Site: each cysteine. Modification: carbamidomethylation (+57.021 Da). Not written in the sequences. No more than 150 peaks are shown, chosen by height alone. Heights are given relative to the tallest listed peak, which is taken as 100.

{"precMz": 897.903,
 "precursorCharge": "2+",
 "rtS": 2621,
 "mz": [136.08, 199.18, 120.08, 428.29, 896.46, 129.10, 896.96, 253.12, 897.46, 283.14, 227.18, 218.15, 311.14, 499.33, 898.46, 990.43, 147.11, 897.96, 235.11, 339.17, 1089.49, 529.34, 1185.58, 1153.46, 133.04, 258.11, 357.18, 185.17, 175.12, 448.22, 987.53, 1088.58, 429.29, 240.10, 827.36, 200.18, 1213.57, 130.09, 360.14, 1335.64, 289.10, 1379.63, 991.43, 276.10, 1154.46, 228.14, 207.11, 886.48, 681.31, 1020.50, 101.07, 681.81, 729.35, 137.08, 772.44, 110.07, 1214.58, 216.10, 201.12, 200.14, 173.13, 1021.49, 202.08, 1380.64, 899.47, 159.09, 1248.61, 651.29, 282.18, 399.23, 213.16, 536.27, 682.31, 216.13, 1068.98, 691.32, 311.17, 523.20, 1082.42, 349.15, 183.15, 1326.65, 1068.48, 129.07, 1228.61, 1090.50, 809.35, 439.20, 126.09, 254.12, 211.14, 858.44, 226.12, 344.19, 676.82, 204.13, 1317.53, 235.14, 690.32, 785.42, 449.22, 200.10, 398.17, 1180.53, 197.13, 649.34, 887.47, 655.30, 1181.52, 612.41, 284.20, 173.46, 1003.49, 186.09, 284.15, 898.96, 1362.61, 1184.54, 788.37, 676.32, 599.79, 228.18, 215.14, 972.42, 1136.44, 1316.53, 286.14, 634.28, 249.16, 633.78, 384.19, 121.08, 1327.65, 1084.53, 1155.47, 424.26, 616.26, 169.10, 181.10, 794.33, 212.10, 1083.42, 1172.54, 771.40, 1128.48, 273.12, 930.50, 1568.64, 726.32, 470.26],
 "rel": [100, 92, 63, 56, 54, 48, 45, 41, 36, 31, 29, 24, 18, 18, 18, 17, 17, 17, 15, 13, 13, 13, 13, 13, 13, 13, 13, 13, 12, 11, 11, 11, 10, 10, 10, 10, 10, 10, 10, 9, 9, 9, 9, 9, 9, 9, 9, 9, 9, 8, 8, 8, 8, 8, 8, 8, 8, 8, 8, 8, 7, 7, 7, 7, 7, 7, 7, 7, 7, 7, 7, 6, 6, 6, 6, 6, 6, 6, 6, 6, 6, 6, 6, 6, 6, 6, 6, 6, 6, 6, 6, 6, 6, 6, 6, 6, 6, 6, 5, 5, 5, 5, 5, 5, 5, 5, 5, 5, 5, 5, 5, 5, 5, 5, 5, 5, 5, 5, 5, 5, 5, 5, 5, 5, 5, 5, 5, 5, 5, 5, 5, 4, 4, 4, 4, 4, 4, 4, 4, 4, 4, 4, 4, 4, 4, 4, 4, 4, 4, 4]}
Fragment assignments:
253.12	y2+
1568.64	y13+
227.18	b2+
284.20	b3+
399.23	b4+
729.35	b7+
1020.50	b9+
1180.53	b10+
1379.63	b12+
690.32	b12++
235.11	y2-H2O+
398.17	y3-H2O+
1362.61	b12-NH3+
681.31	b12-H2O++
199.18	a2+
286.14	internal IGD
360.14	internal CQA
523.20	internal YCQA
101.07	immonium Q
120.08	immonium F
133.04	immonium C(cam)
136.08	immonium Y
121.08	immonium F iso1
137.08	immonium Y iso1
200.18	a2+ iso1
228.18	b2+ iso1
254.12	y2+ iso1
681.81	b12-H2O++ iso1
682.31	b12-H2O++ iso2
1380.64	b12+ iso1
Ranking:
1. IIGDNTDKYCQAYFS - 99%
Formula: C79H115N19O27S
Intensity explained: 31%
Bonds covered: 8 of 14
Observed mass: 1793.791 Da
Cleavage: one end was not made by the enzyme
Residues whose order the peaks leave open: N5-D7, K8-Y9, Q11-A12, F14-S15

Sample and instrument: Sample details: organism: mouse cecal microbiota; treatment: 100% U-13C glucose labelling; medium: deoxygenated M9 medium with 0.3 g/L sodium thioglycolate; setting: anaerobic incubation. The digestion used trypsin. MS instrument: Orbitrap Fusion Lumos | fragmentation: HCD.